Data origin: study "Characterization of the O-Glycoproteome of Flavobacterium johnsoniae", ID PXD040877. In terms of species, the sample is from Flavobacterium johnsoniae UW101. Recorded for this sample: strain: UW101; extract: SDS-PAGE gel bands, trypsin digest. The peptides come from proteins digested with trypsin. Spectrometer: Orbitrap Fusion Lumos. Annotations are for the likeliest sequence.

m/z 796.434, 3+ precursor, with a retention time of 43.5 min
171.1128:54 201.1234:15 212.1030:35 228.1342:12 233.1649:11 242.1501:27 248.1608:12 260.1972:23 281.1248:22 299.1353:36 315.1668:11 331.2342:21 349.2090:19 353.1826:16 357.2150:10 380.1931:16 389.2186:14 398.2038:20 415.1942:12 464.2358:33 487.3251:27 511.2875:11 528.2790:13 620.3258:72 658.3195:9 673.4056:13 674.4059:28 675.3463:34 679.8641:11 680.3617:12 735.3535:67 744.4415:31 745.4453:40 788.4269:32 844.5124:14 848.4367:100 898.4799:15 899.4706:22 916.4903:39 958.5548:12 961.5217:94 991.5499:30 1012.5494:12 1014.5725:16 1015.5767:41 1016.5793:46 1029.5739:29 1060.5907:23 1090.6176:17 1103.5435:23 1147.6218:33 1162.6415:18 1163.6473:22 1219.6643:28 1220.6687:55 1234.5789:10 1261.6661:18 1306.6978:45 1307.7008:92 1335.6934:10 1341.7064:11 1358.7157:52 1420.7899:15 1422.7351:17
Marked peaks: 248.1608 = y2 | 349.2090 = y3 | 464.2358 = y4 | 620.3258 = y6 | 735.3535 = y7 | 848.4367 = y8 | 961.5217 = y9 | 1060.5907 = y10 | 1147.6218 = y11 | 1261.6661 = y12 | 1358.7157 = y13 | 679.8641 = y13++ | 415.1942 = b4 | 528.2790 = b5 | 675.3463 = b6 | 788.4269 = b7 | 916.4903 = b8 | 1029.5739 = b9 | 658.3195 = b6-NH3 | 898.4799 = b8-H2O | 899.4706 = b8-NH3 | 1012.5494 = b9-NH3 | 212.1030 = PN internal | 228.1342 = NL internal | 242.1501 = LQ internal | 281.1248 = PNS-H2O internal | 299.1353 = PNS internal | 389.2186 = FLQ internal | 398.2038 = PNSV internal | 511.2875 = PNSVI internal | 680.3617 = y13++ 13C
Leading candidate: GDKNLFLQIPNSVIIDGVDTTK, 0.99
Mods: none | Chemical formula: C106H175N27O35 | Monoisotopic mass: 2386.2744 Da | Matched intensity: 53% | Backbone bonds with an ion: 16 of 21 | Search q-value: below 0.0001 | Protein match: Hypothetical lipoprotein (Fjoh_0764, A5FLX3) | Residues: 348-369 | Residues the ladder does not order: G1-N4, G17-V18, T21-K22
Probable co-eluting peptide: VAISGFGNVAWGVALK, 2+, precursor 794.95. Ions: 171.1128 = b2 | 260.1972 = y2 | 331.2342 = y3 | 487.3251 = y5 | 673.4056 = y6 | 744.4415 = y7 | 1014.5725 = y10